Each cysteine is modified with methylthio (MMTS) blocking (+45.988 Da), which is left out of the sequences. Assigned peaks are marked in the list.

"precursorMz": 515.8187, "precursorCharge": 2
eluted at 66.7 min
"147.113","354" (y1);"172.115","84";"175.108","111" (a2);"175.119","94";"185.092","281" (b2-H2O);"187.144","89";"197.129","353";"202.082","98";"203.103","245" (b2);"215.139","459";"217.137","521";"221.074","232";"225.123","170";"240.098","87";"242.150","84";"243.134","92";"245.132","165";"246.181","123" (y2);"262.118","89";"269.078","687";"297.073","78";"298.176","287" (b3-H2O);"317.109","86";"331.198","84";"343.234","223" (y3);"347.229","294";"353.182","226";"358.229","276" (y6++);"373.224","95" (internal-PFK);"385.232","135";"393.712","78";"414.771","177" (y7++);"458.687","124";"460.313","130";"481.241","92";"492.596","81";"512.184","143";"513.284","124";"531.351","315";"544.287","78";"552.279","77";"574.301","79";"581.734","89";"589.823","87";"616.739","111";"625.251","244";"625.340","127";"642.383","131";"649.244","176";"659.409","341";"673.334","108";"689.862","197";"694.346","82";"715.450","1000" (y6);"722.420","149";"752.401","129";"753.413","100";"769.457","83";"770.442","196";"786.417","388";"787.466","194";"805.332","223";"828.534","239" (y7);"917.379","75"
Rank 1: TTLPFKPVK
Probability correct: 0.98
Mods: none
Formula: C50H83N11O12
Intensity explained: 28%
Bond coverage: 5 of 8
Taxon: Mus musculus
Observed mass: 1029.623 Da
Order not fixed by the main ion series: P4-K6

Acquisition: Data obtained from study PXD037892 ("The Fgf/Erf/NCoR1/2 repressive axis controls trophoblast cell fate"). Origin (species): Mus musculus. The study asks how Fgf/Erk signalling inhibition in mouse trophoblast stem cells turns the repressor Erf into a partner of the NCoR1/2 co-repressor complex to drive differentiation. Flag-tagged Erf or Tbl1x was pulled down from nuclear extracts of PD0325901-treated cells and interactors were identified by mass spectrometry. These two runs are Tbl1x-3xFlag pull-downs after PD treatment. Sample details: strain: TSGFP trophoblast stem cell line; material: trophoblast stem cells; genotype: Tbl1x-3xFlag overexpression; treatment: PD0325901; dose: 3 µM; extract: anti-FLAG co-immunoprecipitation of nuclear extract, on-bead digest; method: Orbitrap Fusion Lumos. The proteins were cleaved with trypsin. Fragmentation mode: HCD.